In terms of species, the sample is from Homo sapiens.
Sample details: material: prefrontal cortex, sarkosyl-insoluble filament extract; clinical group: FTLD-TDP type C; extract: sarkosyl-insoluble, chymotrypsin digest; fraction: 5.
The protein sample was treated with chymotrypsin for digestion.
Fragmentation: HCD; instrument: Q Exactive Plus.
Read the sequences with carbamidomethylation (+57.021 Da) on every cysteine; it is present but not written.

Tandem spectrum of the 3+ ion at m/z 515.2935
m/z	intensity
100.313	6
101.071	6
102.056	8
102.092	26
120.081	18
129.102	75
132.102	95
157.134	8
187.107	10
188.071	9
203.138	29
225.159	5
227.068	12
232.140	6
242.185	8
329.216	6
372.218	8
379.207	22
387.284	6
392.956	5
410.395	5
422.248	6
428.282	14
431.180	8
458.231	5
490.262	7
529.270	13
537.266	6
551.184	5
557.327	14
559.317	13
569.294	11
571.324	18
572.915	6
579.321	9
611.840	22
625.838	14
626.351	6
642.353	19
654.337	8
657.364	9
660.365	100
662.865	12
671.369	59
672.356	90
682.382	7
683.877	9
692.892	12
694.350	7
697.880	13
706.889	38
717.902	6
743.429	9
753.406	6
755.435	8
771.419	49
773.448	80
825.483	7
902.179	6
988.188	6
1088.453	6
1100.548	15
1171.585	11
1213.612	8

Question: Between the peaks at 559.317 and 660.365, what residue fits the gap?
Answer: Gap of 101.048 observed, consistent with residue mass 101.048 for threonine (T).

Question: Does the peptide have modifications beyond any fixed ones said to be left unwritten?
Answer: No, none.

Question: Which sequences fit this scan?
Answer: KLSVEDVLTRAEAL
ID confidence: 0.99
Alternative assignments: none in contention

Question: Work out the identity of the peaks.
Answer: 102.056: imm(E), 132.102: y1, 187.107: int SV, 203.138: y2, 225.159: b2-17, 242.185: b2, 329.216: b3, 428.282: b4, 458.231: int TRAE, 557.327: b5, 559.317: y5, 571.324: b10^2+, 642.353: y6-18, 654.337: b6-18, 660.365: y6, 671.369: b12^2+, 672.356: b6, 697.880: b13-18^2+, 706.889: b13^2+, 743.429: a7, 753.406: b7-18, 755.435: y7-18, 771.419: b7, 773.448: y7

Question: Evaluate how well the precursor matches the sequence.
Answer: The expected m/z is 515.2945, making the error -2.0 ppm.